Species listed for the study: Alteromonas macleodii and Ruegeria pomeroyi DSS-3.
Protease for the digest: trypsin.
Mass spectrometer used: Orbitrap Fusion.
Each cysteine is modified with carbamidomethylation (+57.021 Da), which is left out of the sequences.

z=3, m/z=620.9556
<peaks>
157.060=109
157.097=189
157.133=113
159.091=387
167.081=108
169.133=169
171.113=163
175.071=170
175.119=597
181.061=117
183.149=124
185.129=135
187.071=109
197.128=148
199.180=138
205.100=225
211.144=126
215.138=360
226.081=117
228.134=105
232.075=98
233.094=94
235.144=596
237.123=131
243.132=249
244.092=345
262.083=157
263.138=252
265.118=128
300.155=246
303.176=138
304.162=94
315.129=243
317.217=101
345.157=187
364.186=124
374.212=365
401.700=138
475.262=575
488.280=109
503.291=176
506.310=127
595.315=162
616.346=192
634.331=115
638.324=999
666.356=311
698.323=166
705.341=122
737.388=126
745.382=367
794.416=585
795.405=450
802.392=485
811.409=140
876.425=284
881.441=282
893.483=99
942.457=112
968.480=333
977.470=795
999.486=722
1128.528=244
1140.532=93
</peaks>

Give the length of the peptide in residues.
Residue count: 17.

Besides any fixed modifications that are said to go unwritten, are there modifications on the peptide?
Yes, modified as follows: oxidation on M8.

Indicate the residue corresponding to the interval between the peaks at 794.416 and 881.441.
That is a gap of 87.025, so it matches serine (S) (residue mass 87.032).

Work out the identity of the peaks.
{"175.119": "y1 +R", "303.176": "y2 +Q", "374.212": "y3 +A", "475.262": "y4 +T", "638.324": "y5 +Y", "737.388": "y6 +V", "794.416": "y7 +G", "881.441": "y8 +S", "968.480": "y9 +S", "175.071": "b2 +SS", "157.060": "b2-H2O", "244.092": "b3-H2O", "315.129": "b4-H2O", "345.157": "int. SAW", "364.186": "int. VYT", "159.091": "immonium W"}

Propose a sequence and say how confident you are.
#1 SSSAWLNM(ox)SSGVYTAQR (confident, 99%)